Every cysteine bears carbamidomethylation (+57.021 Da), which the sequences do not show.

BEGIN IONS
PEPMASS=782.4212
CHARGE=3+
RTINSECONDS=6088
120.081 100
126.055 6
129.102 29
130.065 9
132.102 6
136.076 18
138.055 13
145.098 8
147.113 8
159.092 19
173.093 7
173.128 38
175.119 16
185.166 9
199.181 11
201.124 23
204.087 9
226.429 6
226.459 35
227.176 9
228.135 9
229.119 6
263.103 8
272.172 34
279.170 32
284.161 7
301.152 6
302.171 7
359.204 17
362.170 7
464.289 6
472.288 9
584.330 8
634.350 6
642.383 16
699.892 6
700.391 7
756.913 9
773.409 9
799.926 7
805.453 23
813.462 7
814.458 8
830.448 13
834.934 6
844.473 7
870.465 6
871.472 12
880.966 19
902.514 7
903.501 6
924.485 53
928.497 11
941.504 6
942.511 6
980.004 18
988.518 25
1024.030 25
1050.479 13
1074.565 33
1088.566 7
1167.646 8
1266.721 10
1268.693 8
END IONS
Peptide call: LLASTRYPPPAVESDAADIVFL, 0.90
Monoisotopic mass: 2344.2315 Da; Explained intensity: 26%; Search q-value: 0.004; Source protein: Collagen alpha-3(VI) chain (COL6A3, P12111); Position in protein: 1419-1440; Species: Homo sapiens
Peaks accounted for:
ion	m/z
imm F	120.08
y1	132.10
imm Y	136.08
a2	199.18
b2	227.18
y2	279.17
b11^2	584.33
b7	805.45
b16^2	834.93
b8	902.51
b11	1167.65
b12	1266.72

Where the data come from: The specimen is from Homo sapiens. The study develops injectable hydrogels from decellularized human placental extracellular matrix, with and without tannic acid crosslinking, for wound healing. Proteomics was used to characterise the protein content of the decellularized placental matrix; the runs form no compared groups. Sample conditions: material: decellularized placental extracellular matrix. The protease used was trypsin. Instrument | Orbitrap Exploris 480.